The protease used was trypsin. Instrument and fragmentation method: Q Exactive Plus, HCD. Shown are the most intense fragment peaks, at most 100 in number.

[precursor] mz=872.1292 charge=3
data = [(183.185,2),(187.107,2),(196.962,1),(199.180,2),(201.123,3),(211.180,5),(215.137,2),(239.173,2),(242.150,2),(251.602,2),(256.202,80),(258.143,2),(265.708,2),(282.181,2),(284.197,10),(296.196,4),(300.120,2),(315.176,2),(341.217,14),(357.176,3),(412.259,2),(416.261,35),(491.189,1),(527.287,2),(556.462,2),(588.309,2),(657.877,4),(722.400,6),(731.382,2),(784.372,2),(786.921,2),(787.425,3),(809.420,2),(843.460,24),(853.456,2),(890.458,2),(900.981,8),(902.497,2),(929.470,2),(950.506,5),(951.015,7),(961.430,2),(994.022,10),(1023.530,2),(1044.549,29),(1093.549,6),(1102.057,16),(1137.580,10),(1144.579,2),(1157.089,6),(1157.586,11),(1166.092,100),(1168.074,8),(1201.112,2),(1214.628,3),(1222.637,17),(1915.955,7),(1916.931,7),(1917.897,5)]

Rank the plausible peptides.
(+57.02)-ILGADTSVDLEETGRVLSIGDGIAR 85%

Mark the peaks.
187.107 internal-SV; 201.123 internal-LS; 242.150 internal-LGA; 256.202 a2; 258.143 internal-SIG; 284.197 b2; 315.176 internal-TGR; 341.217 b3; 357.176 internal-LGAD; 412.259 b4; 416.261 y4; 527.287 b5; 588.309 y6; 657.877 y13²⁺; 722.400 y14²⁺; 786.921 y15²⁺; 787.425 y15²⁺ isotope; 843.460 y16²⁺; 900.981 y17²⁺; 950.506 y18²⁺; 951.015 y18²⁺ isotope; 994.022 y19²⁺; 1044.549 y20²⁺; 1093.549 y21-NH3²⁺; 1102.057 y21²⁺; 1137.580 y22²⁺; 1157.089 y23-H2O²⁺; 1157.586 y23-NH3²⁺; 1166.092 y23²⁺; 1222.637 y24²⁺

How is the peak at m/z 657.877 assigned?
The ion y13²⁺ gives the peak at m/z 657.877; it corresponds to the last 13 residues (TGRVLSIGDGIAR), charge 2+.